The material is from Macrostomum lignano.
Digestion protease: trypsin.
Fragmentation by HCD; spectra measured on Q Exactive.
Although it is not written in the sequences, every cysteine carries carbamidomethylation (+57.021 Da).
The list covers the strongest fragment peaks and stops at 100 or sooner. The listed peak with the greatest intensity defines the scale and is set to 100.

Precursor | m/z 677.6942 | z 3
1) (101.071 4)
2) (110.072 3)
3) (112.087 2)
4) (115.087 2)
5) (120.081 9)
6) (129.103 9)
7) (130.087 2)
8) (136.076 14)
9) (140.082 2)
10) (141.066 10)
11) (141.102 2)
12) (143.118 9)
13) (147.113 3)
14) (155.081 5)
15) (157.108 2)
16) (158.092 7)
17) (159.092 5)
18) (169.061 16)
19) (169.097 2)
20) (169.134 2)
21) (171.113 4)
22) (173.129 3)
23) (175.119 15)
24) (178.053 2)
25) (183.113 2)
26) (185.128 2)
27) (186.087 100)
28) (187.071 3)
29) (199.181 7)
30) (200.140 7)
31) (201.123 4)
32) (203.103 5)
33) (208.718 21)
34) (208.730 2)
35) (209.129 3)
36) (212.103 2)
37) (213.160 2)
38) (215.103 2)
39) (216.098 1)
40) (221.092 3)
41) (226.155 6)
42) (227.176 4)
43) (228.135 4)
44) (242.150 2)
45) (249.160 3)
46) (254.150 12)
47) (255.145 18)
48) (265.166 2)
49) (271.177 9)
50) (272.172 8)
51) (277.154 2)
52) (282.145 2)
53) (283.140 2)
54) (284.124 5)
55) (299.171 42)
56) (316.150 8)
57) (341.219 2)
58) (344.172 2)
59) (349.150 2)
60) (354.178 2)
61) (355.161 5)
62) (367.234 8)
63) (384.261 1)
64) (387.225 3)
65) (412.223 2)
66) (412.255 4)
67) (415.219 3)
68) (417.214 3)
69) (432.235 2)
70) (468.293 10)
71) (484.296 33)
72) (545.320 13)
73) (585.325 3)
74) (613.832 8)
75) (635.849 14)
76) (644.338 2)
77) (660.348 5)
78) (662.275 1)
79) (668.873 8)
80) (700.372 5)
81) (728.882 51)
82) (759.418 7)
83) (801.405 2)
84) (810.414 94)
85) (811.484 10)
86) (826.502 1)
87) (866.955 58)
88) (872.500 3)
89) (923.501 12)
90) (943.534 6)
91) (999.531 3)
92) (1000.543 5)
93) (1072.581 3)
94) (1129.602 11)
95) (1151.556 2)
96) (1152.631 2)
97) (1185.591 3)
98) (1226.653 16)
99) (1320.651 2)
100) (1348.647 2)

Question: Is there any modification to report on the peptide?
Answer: No.

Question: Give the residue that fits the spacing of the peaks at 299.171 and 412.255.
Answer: A difference of 113.084 is observed; it matches leucine or isoleucine (L/I), residue mass 113.084.

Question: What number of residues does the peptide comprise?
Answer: Number of residues: 18.

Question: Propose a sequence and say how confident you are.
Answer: ANILYGETSDRPFVPVPR
P(correct): 99%

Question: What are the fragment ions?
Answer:
| m/z | ion |
|---|---|
| 175.119 | y1 |
| 272.172 | y2 |
| 468.293 | y4 |
| 811.484 | y7 |
| 484.296 | y8(2+) |
| 585.325 | y10(2+) |
| 635.849 | y11(2+) |
| 700.372 | y12(2+) |
| 728.882 | y13(2+) |
| 810.414 | y14(2+) |
| 866.955 | y15(2+) |
| 923.501 | y16(2+) |
| 186.087 | b2 |
| 299.171 | b3 |
| 412.255 | b4 |
| 157.108 | y1-H2O |
| 255.145 | y2-NH3 |
| 801.405 | y14-H2O(2+) |
| 169.061 | b2-NH3 |
| 282.145 | b3-NH3 |
| 158.092 | a2 |
| 271.177 | a3 |
| 384.261 | a4 |
| 187.071 | int GE |
| 199.181 | int IL-CO |
| 200.140 | int NI-CO |
| 221.092 | int YG |
| 227.176 | int IL |
| 228.135 | int NI |
| 249.160 | int LY-CO |
| 277.154 | int LY |
| 341.219 | int NIL |
| 112.087 | imm R-NH3 |
| 120.081 | imm F |
| 136.076 | imm Y |